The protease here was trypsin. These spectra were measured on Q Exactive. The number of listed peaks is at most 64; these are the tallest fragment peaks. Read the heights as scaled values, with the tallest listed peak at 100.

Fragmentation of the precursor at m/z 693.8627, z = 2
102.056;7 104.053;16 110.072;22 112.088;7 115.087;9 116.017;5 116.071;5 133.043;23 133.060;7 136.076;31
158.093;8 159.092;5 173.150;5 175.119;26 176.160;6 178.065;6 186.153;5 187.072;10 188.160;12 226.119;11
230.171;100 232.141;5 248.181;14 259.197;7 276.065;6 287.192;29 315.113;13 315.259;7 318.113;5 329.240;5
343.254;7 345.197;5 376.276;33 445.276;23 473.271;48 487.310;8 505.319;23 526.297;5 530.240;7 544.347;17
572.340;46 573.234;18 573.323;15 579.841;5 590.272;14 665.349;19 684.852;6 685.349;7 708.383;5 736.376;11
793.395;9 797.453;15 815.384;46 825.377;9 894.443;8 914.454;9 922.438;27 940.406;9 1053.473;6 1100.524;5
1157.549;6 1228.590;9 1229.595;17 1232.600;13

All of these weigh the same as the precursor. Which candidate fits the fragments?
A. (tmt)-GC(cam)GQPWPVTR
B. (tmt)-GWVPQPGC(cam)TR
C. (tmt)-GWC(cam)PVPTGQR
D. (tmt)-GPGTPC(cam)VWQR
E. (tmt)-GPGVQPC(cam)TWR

B
The b and y ion matches total 3 for A, 9 for B, 5 for C, 3 for D and 3 for E.

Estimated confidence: confident
Assigned peaks: immonium R-NH3 at 112.088, immonium C(cam) at 133.043, y1-NH3 at 158.093, immonium W at 159.092, y1 at 175.119, whole tag at 230.171, a1 at 259.197, b1 at 287.192, internal PGC(cam) at 315.113, a2 at 445.276, b2 at 473.271, a3 at 544.347, b3 at 572.340, y5 at 590.272, p-H2O^2 at 684.852, p-NH3^2 at 685.349, b5 at 797.453, y7 at 815.384, y8 at 914.454, y9 at 1100.524